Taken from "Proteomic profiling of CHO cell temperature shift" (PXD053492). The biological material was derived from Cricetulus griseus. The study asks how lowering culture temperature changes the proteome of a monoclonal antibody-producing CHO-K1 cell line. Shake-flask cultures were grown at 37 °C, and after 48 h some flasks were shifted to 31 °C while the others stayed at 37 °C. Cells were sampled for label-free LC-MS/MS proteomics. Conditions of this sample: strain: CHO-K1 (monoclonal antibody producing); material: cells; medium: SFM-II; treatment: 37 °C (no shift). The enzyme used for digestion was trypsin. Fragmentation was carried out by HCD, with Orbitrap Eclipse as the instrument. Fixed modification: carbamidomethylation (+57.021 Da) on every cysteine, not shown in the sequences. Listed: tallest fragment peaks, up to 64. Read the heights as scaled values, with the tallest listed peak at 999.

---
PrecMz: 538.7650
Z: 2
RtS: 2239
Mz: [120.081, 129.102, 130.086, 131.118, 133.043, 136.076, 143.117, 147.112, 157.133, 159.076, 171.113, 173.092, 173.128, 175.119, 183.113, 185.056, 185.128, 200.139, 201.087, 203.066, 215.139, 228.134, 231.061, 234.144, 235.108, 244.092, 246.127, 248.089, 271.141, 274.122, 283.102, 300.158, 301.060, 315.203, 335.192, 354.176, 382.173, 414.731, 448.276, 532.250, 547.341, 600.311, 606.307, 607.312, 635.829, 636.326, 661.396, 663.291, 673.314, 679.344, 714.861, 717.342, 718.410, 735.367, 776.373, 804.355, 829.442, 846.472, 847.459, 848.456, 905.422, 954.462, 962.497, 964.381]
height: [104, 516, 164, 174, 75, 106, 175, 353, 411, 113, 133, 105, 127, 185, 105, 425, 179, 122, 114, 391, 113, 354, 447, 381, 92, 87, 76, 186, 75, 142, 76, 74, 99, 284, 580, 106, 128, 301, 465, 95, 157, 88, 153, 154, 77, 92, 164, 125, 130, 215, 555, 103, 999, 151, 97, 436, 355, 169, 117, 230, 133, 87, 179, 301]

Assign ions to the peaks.
147.112 is y1 | 234.144 is y2 | 335.192 is y3 | 448.276 is y4 | 547.341 is y5 | 718.410 is y7 | 846.472 is y8 | 231.061 is b2 | 129.102 is y1-H2O | 130.086 is y1-NH3 | 829.442 is y8-NH3 | 414.731 is y8-H2O²⁺ | 203.066 is a2 | 271.141 is int(GNV)

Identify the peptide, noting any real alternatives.
DDQGNVLTSK, probability 0.99
Likely interfering peptide: ICMNEDPAK/2 at m/z 539.24, with 274.122 is b2 | 315.203 is y3 | 673.314 is y6 | 804.355 is y7 | 964.381 is y8